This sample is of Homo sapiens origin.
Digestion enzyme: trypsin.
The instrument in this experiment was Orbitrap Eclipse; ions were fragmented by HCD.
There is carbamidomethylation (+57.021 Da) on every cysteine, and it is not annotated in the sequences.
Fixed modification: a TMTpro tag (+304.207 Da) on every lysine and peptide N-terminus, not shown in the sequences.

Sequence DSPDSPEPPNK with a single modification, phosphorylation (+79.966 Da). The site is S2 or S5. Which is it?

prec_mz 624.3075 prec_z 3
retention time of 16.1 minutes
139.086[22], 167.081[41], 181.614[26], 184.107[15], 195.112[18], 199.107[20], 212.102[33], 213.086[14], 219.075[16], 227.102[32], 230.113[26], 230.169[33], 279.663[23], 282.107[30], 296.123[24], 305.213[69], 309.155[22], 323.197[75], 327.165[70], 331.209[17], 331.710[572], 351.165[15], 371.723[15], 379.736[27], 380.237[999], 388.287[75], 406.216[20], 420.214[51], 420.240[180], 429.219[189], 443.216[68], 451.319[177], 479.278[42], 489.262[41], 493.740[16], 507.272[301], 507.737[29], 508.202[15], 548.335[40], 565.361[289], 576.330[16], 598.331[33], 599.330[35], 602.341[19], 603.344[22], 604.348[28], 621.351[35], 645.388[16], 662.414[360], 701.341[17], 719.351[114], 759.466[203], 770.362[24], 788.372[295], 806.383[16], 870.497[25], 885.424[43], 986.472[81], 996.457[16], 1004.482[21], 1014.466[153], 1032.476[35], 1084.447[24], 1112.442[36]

Site = S5; peptide = DSPDS(+79.97)PEPPNK. Ion evidence (b2 at 507.272 and b4 at 719.351) fits S5, not S2.

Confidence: secure, 99%
Peak annotations: 380.24 y4 2+ | 331.71 y3 2+ | 662.41 y3 | 507.27 b2 | 788.37 b5-H3PO4 | 565.36 y2 | 759.47 y4 | 420.24 b1 | 451.32 y1 | 1014.47 b7-H3PO4 | 719.35 b4 | 323.20 y3-NH3 2+ | 305.21 intact tag | 885.42 b6-H3PO4 | 479.28 a2 | 489.26 b2-H2O | 548.34 y2-NH3 | 1112.44 b7 | 212.10 int(PN) | 227.10 int(PE) | 870.50 y5-H2O | 1084.45 a7 | 309.16 int(PPN) | 199.11 int(PE-CO) | 195.11 int(PP) | 701.34 b4-H2O | 576.33 a3 | 645.39 y3-NH3 | 371.72 y4-NH3 2+ | 184.11 int(PN-CO) | 213.09 int(PD)